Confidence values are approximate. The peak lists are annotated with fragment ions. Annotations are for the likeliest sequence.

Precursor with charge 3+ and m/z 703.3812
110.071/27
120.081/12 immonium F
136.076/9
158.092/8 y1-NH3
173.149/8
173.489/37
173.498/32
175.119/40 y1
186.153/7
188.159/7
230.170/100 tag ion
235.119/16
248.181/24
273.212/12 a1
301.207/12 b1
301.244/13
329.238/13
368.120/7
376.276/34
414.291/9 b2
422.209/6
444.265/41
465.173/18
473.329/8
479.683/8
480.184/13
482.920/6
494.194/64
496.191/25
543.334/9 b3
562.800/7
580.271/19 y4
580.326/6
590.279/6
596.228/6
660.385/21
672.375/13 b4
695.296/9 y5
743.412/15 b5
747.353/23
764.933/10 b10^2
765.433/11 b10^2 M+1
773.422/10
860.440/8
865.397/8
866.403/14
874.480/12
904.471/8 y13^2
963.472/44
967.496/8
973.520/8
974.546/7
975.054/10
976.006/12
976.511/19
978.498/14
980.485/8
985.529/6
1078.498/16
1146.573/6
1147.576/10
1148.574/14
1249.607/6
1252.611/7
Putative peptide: [TMT6plex]-ALEEALEAK[TMT6plex]DEFER (confidence 99%)
Mods: a TMT 6/10/11-plex tag on the N-terminus and a TMT 6/10/11-plex tag on K9
Chemical formula: C87[13C]8H152N20[15N]2O31
Theoretical neutral mass: 2107.1203 Da
Explained intensity: 28%
Cleavages seen: 8 of 13
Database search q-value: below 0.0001
Order not shown by the fragments: L6-K9, E11-E13
Probably co-isolated: [TMT6plex]-VDGMDILC[Carbamidomethyl]VR (2+), giving b2 444.265, y5 660.385, b5 747.353, b6 860.440, y8 963.472, b7 973.520, y9 1078.498

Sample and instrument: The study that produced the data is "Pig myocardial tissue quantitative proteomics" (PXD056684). The biological source of the sample is Sus scrofa domesticus. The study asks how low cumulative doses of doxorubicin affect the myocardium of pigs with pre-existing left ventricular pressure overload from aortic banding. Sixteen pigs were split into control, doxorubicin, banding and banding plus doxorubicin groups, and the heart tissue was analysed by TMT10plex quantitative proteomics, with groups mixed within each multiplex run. Recorded for this sample: strain: Large White; material: myocardial tissue. Proteins were cut into peptides with trypsin. Instrument and fragmentation method: Orbitrap Fusion, HCD.